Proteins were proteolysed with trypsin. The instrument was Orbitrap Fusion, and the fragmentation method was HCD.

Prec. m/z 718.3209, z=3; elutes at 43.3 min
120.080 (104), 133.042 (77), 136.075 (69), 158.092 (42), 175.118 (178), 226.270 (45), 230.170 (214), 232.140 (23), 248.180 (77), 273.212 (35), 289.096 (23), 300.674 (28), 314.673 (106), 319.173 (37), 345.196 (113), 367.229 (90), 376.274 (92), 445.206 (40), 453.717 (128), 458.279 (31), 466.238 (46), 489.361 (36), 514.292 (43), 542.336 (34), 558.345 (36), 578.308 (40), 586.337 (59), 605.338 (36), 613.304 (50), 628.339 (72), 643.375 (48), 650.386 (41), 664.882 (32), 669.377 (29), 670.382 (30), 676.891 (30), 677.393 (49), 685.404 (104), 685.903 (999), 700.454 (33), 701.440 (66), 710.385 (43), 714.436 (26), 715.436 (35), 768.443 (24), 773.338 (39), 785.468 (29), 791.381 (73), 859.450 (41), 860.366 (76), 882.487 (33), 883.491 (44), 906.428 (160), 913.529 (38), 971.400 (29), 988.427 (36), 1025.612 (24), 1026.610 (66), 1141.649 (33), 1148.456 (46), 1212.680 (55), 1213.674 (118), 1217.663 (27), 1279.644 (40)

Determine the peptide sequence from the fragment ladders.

The precursor's neutral mass is 2151.941 Da, given m/z 718.3209 and charge 3+.

In the y series, reading runs from the C-terminus and begins at water plus a proton (19.018):
y1 175.118: +156.100 = R
y2 232.140: +57.022 = G
y3 319.173: +87.033 = S
y4 466.238: +147.065 = F
y5 613.304: +147.066 = F
y6 773.338: +160.034 = C(+57.02)
y7 860.366: +87.028 = S
y8 988.427: +128.061 = Q
y9 1148.456: +160.029 = C(+57.02)
Between the last y ion and the whole peptide (MH+): 1004.49 = a gap, not read here

From a start of one proton (1.007), the b ions read from the N-terminal end:
b1 367.229: +366.222 = H with the terminal +229.16
b2 514.292: +147.063 = F
b3 628.339: +114.047 = N
b5 906.428: +278.089 = a gap that may be D + Y, or F + M, or M + M(+15.99) (this step gives no order)

Joining the ladders at b 906.428 and y 1148.456: 99.07 = V

Putting the steps together: (+229.16)-HFN<gap 278.089>VC(+57.02)QSC(+57.02)FFSGR. This is not a full sequence.

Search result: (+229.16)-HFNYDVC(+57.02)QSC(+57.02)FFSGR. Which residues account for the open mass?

Gap 278.089 -> YD (278.090)
Calculated mass 2151.946 Da; observed 2151.941 Da.

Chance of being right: 99%
Peak labels:
120.08 immonium F
133.04 immonium C(cam)
136.08 immonium Y
158.09 y1-NH3
175.12 y1
230.17 whole tag
232.14 y2
314.67 b3²⁺
319.17 y3
367.23 b1
445.21 b5-NH3²⁺
453.72 b5²⁺
466.24 y4
514.29 b2
613.30 y5
628.34 b3
773.34 y6
860.37 y7
906.43 b5
971.40 y8-NH3
988.43 y8
1148.46 y9